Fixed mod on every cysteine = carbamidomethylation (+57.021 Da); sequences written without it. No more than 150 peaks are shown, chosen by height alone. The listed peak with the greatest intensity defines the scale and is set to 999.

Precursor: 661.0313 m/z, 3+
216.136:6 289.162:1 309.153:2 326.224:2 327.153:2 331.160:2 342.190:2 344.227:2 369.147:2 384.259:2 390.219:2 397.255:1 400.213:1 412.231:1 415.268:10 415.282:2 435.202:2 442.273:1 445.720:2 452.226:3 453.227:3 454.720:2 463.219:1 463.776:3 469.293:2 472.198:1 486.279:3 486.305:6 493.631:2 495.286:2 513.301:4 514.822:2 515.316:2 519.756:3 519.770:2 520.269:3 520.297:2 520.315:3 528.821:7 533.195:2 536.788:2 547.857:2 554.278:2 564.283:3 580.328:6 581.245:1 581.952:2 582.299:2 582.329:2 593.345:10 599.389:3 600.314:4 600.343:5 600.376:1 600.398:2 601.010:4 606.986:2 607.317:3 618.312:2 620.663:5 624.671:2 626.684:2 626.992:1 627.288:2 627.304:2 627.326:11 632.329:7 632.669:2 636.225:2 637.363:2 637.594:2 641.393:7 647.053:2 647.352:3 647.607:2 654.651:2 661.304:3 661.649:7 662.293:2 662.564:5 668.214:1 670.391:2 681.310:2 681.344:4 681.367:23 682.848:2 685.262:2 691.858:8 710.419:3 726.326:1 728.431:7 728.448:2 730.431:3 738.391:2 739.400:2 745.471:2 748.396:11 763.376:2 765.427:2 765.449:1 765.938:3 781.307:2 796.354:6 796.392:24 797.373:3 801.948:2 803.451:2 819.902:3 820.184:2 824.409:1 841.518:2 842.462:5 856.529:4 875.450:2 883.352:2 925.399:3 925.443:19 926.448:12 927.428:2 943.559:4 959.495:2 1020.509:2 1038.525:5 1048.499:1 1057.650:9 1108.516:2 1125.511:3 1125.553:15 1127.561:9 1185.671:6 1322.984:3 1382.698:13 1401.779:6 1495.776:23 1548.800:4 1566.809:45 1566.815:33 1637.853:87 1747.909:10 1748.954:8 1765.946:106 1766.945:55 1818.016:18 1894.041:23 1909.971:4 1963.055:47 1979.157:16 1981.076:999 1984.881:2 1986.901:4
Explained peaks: 452.226 -> y3+ +NRY, 580.328 -> y4+ +K, 681.367 -> y5+ +T, 796.392 -> y6+ +D, 925.443 -> y7+ +E, 463.219 -> y7++, 1038.525 -> y8+ +L, 519.770 -> y8++, 1125.553 -> y9+ +S, 627.326 -> y10++ +K, 1382.698 -> y11+ +E, 691.858 -> y11++, 1495.776 -> y12+ +L, 748.396 -> y12++, 1566.815 -> y13+ +A, 1637.853 -> y14+ +A, 1765.946 -> y15+ +K, 1894.041 -> y16+ +K, 216.136 -> b2+ +SK, 344.227 -> b3+ +K, 415.268 -> b4+ +A, 486.305 -> b5+ +A, 599.389 -> b6+ +L, 728.431 -> b7+ +E, 856.529 -> b8+ +K, 943.559 -> b9+ +S, 528.821 -> b10++ +L, 1185.671 -> b11+ +E, 593.345 -> b11++, 765.427 -> b14++ +DTK, 435.202 -> y3-NH3+, 1020.509 -> y8-H2O+, 1108.516 -> y9-NH3+, 554.278 -> y9-H2O++, 682.848 -> y11-H2O++, 1548.800 -> y13-H2O+, 326.224 -> b3-H2O+, 397.255 -> b4-H2O+, 710.419 -> b7-H2O+, 463.776 -> b9-NH3++, 520.315 -> b10-NH3++, 1981.076 -> precursor+, 384.259 -> internal KAAL, 926.448 -> y7+ iso1, 1766.945 -> y15+ iso1
Potential peptides:
* SKKAALEKSLEDTKNRY (99%)
Elemental formula: C85H145N25O29
Precursor mass error: +4.1 ppm
Explained intensity: 80%
Bond coverage: 14 of 16
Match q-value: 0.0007
From protein: Keratin, type I cytoskeletal 9 (KRT9, P35527)
Position in protein: 389-405
Measured neutral mass: 1980.072 Da
Residues the ladder does not order: N15-Y17

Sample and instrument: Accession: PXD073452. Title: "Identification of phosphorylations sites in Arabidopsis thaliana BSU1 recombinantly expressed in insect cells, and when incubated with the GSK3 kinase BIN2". In terms of species, the sample is from Arabidopsis thaliana. Enzymatic digestion was performed using chymotrypsin.